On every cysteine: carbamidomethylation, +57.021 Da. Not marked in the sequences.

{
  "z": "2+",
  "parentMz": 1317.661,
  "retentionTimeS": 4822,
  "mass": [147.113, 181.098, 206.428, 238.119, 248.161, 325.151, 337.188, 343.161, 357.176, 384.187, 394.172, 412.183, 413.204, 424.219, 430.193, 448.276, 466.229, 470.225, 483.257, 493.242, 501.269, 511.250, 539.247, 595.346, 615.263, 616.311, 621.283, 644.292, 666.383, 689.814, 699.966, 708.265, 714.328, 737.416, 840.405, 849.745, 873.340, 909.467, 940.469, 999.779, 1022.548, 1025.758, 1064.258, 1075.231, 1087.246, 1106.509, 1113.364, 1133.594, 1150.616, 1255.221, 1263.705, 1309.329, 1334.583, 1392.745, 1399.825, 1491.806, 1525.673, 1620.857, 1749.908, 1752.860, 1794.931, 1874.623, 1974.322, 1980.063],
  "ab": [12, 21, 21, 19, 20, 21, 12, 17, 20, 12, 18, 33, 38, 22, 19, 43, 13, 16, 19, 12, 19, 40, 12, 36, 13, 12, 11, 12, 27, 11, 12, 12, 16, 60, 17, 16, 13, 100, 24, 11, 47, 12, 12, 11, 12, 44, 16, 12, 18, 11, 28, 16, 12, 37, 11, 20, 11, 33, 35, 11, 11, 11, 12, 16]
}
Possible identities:
  SSGPTVDQLEEVELQIGDAAFSLTK - high
PTMs: none
Calculated mass: 2633.3072 Da
Intensity explained: 53%
Protein: Renal cancer differentiation gene 1 protein (C4orf46, Q504U0)
Organism: Homo sapiens
Measured neutral mass: 2633.307 Da
Stretches of unproven order: S1-T5, V6-D7, Q8-L9, G17-D18, S22-L23
Fragment ions: y9 = 909.467, y7 = 737.416, y10 = 1022.548, y4 = 448.276, b6-18 = 511.250, internal PTVD = 413.204, y13 = 1392.745, y5 = 595.346, y16 = 1749.908, b5-18 = 412.183, y15 = 1620.857, y12 = 1263.705, y6 = 666.383, y2 = 248.161, internal DQL = 357.176, y14 = 1491.806, b5 = 430.193, y11 = 1150.616, internal VDQ = 343.161, b7 = 644.292, y1 = 147.113, y11-17 = 1133.594

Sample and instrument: Source species: Homo sapiens. Experimental condition: clinical group: histologically normal; time: fetal; material: ovary; extract: basic reversed-phase peptide fractionation; method: basic reversed-phase fractionation, LTQ Orbitrap Elite; fraction: 12. Protein digestion was performed with trypsin. The experiment used HCD for fragmentation.